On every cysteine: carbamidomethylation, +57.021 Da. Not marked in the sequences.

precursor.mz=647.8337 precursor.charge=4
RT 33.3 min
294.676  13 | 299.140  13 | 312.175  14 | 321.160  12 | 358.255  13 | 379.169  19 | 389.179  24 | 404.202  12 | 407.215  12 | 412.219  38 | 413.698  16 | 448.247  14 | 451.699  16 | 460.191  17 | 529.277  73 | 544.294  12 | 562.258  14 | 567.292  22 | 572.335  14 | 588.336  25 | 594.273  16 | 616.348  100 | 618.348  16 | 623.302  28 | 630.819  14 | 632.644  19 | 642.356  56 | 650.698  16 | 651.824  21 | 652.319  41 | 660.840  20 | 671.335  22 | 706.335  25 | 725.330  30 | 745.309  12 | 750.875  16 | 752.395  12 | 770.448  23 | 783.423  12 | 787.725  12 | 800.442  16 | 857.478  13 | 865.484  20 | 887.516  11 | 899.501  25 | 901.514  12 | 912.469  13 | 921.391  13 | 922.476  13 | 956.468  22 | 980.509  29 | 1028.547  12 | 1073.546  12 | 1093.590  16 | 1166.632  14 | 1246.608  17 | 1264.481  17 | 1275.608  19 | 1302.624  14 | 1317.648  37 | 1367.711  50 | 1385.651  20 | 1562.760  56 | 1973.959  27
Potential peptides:
  KYNPIPSVQLM(ox)GNGFHFLAGEPR - fairly confident, 90%
Modifications: oxidation on M11 | Molecular formula: C118H178N32O32S | Precursor mass error: +2.0 ppm | Intensity explained: 25% | Bond coverage: 6 of 22 | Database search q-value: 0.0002 | Source protein: Complement component C6 (C6, P13671) | Taxon: Homo sapiens | Measured neutral mass: 2587.306 Da
Ions assigned:
294.676  13 (unknown) | 299.140  13 (unknown) | 312.175  14 (unknown) | 321.160  12 (unknown) | 358.255  13 (unknown) | 379.169  19 (unknown) | 389.179  24 (b3-NH3) | 404.202  12 (unknown) | 407.215  12 (unknown) | 412.219  38 (internal PSVQ) | 413.698  16 (unknown) | 448.247  14 (unknown) | 451.699  16 (unknown) | 460.191  17 (unknown) | 529.277  73 (y5) | 544.294  12 (unknown) | 562.258  14 (unknown) | 567.292  22 (unknown) | 572.335  14 (unknown) | 588.336  25 (unknown) | 594.273  16 (unknown) | 616.348  100 (b5) | 618.348  16 (unknown) | 623.302  28 (unknown) | 630.819  14 (unknown) | 632.644  19 (unknown) | 642.356  56 (y6) | 650.698  16 (unknown) | 651.824  21 (unknown) | 652.319  41 (unknown) | 660.840  20 (unknown) | 671.335  22 (unknown) | 706.335  25 (unknown) | 725.330  30 (unknown) | 745.309  12 (unknown) | 750.875  16 (unknown) | 752.395  12 (unknown) | 770.448  23 (unknown) | 783.423  12 (unknown) | 787.725  12 (unknown) | 800.442  16 (b7) | 857.478  13 (unknown) | 865.484  20 (unknown) | 887.516  11 (unknown) | 899.501  25 (b8) | 901.514  12 (unknown) | 912.469  13 (unknown) | 921.391  13 (unknown) | 922.476  13 (unknown) | 956.468  22 (unknown) | 980.509  29 (unknown) | 1028.547  12 (unknown) | 1073.546  12 (y9) | 1093.590  16 (unknown) | 1166.632  14 (unknown) | 1246.608  17 (unknown) | 1264.481  17 (unknown) | 1275.608  19 (unknown) | 1302.624  14 (unknown) | 1317.648  37 (unknown) | 1367.711  50 (unknown) | 1385.651  20 (unknown) | 1562.760  56 (unknown) | 1973.959  27 (unknown)
Probably mixed in: MALDIEIATYR, 2+, precursor 648.33. Ions: y6 752.395, y7 865.484, y8 980.509, y9 1093.590

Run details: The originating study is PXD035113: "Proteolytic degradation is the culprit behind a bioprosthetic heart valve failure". The sample analysed here came from Homo sapiens. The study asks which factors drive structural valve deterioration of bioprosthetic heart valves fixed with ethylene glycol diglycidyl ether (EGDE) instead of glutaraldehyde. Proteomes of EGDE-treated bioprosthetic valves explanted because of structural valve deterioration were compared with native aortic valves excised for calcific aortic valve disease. Enzyme: trypsin. Acquisition was done on maXis.